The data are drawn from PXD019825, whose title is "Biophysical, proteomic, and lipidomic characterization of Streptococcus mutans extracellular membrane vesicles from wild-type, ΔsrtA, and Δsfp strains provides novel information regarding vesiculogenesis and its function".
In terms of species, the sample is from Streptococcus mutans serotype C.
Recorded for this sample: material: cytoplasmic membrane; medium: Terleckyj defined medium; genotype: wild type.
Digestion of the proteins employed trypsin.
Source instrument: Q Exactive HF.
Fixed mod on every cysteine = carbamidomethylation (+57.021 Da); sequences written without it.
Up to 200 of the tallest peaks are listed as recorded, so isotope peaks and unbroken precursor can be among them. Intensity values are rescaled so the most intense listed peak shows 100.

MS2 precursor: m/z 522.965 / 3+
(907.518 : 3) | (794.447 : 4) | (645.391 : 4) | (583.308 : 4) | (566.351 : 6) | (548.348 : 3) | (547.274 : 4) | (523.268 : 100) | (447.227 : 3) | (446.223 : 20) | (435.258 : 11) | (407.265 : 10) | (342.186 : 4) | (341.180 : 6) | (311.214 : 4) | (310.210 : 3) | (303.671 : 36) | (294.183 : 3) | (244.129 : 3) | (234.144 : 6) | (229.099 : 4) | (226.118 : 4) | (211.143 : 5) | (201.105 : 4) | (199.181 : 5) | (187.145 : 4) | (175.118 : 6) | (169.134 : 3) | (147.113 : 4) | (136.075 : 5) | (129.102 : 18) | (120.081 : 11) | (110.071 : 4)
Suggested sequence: EPIIIPMILTPDKS (90%)
Modified residues: none; Explained intensity: 23%; Cleavages seen: 6 of 13; From protein: Ribonuclease J (rnj, A0AAX1K145); Species: Streptococcus mutans; Order not fixed by the main ion series: E1-I5, P6-M7, P11-D12, K13-S14
Assignments: 234.144 y2; 341.180 internal PDK; 342.186 internal IPM; 435.258 b4-H2O; 446.223 y4; 447.227 y4 M+1; 547.274 y5; 548.348 b5-H2O; 566.351 b5; 645.391 b6-H2O; 794.447 b7; 907.518 b8